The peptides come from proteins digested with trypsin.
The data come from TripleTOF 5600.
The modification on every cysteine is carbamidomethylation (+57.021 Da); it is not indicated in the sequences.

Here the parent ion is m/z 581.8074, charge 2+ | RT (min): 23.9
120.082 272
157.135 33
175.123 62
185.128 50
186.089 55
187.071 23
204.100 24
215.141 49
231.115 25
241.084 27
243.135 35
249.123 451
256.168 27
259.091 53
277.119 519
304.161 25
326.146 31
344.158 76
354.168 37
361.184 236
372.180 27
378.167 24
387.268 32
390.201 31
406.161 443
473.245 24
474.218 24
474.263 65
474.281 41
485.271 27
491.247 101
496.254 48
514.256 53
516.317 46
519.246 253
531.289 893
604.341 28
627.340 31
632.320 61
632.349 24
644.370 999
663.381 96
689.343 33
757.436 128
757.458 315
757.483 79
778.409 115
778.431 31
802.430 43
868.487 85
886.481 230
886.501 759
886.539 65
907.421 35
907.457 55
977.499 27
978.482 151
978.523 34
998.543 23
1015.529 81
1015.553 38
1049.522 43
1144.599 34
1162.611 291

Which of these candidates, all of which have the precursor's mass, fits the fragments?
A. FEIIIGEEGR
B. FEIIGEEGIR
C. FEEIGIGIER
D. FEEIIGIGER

D (FEEIIGIGER). Matched b and y ions: 6 for A, 6 for B, 10 for C and 14 for D.

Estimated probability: 99%
Marked peaks: 120.082 is imm F | 187.071 is int(GE) | 215.141 is int(EI-CO) | 241.084 is int(EE-H2O) | 243.135 is int(EI) | 249.123 is a2 | 259.091 is int(EE) | 277.119 is b2 | 304.161 is y2 | 344.158 is y3-NH3 | 354.168 is int(EEI-H2O) | 361.184 is y3 | 372.180 is int(EEI) | 378.167 is a3 | 406.161 is b3 | 474.263 is y4 | 491.247 is a4 | 514.256 is y5-NH3 | 519.246 is b4 | 531.289 is y5 | 627.340 is y6-NH3 | 632.320 is b5 | 644.370 is y6 | 689.343 is b6 | 757.458 is y7 | 802.430 is b7 | 868.487 is y8-H2O | 886.501 is y8 | 1015.553 is y9 | 1162.611 is precursor
Likely co-fragmented peptide: LAAENFELVR, charge 2, m/z 581.31; its peaks: 185.128 is b2 | 256.168 is b3 | 516.317 is y4 | 663.381 is y5 | 977.499 is y8